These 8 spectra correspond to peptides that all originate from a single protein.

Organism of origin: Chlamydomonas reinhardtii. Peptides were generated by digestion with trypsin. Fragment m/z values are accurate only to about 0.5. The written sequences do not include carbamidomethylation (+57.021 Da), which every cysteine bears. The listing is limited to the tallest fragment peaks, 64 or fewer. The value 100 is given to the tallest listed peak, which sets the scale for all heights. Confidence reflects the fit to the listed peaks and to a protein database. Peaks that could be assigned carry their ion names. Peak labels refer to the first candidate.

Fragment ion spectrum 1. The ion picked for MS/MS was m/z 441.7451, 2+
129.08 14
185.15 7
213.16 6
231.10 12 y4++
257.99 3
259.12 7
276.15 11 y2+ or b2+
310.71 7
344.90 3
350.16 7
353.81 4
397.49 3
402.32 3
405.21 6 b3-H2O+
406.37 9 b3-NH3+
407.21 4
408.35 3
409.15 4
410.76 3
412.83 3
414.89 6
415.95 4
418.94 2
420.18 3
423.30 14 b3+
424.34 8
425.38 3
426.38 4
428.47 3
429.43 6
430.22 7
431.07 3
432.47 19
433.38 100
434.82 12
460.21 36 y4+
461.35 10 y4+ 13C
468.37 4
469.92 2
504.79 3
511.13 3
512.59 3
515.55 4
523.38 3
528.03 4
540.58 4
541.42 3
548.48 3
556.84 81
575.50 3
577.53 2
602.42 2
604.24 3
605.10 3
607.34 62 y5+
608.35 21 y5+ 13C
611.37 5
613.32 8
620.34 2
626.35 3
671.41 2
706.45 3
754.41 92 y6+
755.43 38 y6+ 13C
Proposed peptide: KFFPSTR (highly likely, 85%) or something else (less likely, 15%)

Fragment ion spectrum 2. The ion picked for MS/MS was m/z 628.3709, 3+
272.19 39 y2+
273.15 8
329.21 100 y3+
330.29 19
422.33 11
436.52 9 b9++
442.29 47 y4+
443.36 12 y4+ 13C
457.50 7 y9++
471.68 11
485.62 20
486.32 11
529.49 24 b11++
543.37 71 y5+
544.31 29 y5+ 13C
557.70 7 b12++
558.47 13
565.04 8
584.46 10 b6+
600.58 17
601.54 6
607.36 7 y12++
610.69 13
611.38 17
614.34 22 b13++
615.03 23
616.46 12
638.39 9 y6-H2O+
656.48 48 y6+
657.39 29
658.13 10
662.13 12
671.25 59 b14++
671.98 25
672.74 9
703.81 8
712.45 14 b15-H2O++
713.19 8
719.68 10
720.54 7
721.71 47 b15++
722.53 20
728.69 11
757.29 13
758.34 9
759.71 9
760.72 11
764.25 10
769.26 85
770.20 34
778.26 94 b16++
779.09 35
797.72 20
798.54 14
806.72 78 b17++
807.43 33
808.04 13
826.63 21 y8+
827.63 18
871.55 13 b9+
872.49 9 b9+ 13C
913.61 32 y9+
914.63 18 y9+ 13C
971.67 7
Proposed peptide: AGKDIVSSLVSGLLTIGPR (almost certain, 99%)

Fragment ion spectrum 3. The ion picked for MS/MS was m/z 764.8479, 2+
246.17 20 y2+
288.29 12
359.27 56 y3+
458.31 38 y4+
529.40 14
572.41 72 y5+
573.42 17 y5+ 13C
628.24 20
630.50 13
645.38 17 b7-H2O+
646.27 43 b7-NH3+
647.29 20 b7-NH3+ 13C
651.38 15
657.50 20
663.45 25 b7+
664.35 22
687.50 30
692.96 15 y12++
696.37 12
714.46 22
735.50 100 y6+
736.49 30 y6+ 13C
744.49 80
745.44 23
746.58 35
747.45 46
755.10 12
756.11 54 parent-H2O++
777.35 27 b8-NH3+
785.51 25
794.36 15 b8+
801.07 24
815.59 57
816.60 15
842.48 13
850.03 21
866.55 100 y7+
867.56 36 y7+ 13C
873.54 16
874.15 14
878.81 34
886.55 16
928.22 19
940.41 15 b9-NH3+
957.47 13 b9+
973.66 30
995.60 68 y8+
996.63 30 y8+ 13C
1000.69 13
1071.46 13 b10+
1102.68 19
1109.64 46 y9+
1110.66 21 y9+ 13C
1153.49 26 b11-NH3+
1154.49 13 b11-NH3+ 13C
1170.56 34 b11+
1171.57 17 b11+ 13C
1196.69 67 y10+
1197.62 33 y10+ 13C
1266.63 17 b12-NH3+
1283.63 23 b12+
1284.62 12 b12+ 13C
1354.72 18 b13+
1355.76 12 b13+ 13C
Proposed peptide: SGGMSNEMYNVLAR (almost certain, 99%)

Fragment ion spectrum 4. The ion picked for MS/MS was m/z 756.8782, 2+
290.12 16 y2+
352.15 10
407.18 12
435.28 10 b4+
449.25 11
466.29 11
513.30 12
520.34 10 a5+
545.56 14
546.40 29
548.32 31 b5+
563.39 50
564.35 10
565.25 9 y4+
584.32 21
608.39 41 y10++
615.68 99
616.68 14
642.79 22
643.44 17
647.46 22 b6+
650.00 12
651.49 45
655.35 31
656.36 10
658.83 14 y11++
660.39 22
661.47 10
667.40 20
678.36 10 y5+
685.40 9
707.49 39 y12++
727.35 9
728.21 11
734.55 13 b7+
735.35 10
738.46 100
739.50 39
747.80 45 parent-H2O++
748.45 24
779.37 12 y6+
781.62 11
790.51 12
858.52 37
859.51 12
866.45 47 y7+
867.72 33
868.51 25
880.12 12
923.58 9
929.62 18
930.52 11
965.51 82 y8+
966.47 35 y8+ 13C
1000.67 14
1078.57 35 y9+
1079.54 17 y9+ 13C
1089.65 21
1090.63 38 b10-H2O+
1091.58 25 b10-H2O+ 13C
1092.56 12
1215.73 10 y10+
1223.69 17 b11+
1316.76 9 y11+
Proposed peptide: VPTHIVSTICDDR (almost certain, 99%)

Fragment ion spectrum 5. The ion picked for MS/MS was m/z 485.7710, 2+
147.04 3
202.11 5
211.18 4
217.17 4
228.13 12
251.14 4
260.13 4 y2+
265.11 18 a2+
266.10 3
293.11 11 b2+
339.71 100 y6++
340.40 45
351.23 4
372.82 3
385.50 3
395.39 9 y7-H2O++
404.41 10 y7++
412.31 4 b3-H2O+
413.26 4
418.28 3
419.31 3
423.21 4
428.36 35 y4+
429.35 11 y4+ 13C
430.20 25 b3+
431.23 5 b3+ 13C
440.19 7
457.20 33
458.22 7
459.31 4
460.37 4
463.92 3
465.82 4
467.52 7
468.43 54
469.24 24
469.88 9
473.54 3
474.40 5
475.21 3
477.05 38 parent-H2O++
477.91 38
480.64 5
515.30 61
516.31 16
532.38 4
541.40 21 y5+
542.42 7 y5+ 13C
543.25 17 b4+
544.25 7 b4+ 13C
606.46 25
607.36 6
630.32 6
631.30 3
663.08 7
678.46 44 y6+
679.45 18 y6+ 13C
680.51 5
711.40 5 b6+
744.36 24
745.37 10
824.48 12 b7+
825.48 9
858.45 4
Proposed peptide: YEHIPAIK (almost certain, 99%)

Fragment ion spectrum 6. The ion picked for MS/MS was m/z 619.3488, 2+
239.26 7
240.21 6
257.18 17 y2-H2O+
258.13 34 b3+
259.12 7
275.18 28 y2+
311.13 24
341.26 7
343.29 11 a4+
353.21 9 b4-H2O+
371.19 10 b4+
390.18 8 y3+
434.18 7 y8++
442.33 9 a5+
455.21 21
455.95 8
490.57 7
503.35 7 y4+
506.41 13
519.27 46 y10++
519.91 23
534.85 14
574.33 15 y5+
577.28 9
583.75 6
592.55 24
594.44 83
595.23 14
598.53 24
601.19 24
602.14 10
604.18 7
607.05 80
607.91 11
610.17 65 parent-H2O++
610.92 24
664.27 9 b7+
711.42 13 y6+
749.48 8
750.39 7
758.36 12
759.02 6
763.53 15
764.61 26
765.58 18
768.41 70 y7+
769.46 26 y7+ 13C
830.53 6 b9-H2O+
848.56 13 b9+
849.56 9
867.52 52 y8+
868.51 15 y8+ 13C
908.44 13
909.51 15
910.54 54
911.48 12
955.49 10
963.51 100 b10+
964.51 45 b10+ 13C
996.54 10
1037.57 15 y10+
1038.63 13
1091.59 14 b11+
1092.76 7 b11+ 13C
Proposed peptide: SIGLVGHALDQK (almost certain, 99%)

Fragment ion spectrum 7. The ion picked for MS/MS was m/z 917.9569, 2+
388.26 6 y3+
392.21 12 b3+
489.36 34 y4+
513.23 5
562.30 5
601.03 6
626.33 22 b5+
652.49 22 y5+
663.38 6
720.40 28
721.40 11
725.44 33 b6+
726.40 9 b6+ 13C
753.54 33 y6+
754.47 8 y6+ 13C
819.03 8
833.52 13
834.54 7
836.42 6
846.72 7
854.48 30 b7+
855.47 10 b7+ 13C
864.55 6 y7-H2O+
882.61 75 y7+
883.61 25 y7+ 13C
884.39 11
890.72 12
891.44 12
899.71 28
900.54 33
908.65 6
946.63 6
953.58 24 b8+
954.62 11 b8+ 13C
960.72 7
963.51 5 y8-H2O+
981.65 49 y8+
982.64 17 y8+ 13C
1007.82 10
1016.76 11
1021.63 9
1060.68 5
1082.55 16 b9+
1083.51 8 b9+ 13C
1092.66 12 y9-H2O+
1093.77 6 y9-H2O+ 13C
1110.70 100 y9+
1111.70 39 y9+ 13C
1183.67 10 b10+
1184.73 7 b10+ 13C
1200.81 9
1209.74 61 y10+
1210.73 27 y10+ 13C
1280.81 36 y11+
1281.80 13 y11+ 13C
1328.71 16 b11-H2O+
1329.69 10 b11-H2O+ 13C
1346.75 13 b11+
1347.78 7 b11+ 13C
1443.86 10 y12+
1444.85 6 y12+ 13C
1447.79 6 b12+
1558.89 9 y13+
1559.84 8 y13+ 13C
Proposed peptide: YLDYAVEVETYTLQK (almost certain, 99%)

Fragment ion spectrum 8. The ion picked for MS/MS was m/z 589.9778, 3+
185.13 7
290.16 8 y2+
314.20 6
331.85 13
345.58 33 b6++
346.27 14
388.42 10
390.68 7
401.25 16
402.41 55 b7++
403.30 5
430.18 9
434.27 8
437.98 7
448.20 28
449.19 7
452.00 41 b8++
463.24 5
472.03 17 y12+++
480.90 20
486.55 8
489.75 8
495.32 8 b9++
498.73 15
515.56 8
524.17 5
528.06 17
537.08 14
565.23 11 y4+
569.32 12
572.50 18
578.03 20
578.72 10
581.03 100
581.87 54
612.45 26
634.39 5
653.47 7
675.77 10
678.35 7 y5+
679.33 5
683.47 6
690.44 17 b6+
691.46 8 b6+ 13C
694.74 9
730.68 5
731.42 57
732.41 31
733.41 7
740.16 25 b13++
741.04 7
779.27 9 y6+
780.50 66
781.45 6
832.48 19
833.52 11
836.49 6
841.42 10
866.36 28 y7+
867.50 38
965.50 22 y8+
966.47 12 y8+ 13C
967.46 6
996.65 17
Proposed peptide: VRVPTHIVSTICDDR (almost certain, 99%)

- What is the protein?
  ATP citrate synthase (CHLRE_02g088600v5, A0A2K3E135).

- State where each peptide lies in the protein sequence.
  SGGMSNEMYNVLAR (176-189), YEHIPAIK (217-224), VRVPTHIVSTICDDR (347-361), VPTHIVSTICDDR (349-361), AGKDIVSSLVSGLLTIGPR (429-447), KFFPSTR (509-515), YLDYAVEVETYTLQK (516-530), SIGLVGHALDQK (579-590).

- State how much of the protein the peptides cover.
  The sequence coverage is 90 of 608 residues, equal to 15%.